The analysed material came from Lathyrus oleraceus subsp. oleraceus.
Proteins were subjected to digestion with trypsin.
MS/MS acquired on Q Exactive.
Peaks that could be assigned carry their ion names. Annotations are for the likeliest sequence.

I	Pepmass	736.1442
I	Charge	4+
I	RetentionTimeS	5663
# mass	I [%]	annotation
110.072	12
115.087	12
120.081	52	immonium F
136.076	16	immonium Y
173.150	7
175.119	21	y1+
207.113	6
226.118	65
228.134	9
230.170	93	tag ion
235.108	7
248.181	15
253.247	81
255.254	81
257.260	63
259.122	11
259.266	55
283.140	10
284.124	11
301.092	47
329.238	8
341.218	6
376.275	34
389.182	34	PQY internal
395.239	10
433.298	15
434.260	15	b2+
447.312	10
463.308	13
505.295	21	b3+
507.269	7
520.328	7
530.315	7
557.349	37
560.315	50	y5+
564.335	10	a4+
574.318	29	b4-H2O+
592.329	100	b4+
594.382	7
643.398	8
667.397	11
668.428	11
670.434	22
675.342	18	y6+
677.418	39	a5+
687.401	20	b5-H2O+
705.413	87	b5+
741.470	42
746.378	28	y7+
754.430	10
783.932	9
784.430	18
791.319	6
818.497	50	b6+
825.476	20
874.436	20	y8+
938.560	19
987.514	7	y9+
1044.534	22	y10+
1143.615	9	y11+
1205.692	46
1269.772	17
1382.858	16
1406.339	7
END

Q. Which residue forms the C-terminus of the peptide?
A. Arginine, symbol R.

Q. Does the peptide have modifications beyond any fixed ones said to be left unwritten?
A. Reportable modification: yes; a TMT 6/10/11-plex tag on the N-terminus.

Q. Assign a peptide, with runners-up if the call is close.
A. (tmt)-FGASLIPQYMSFVQVGLQADSQAVR [firm]

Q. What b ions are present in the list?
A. b2, b3, b4, b5 and b6.

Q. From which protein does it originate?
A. ARM repeat superfamily protein (KIW84_075582, A0A9D4VX26, Pisum sativum), residues 67 to 91.

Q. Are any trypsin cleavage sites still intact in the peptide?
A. Zero missed sites.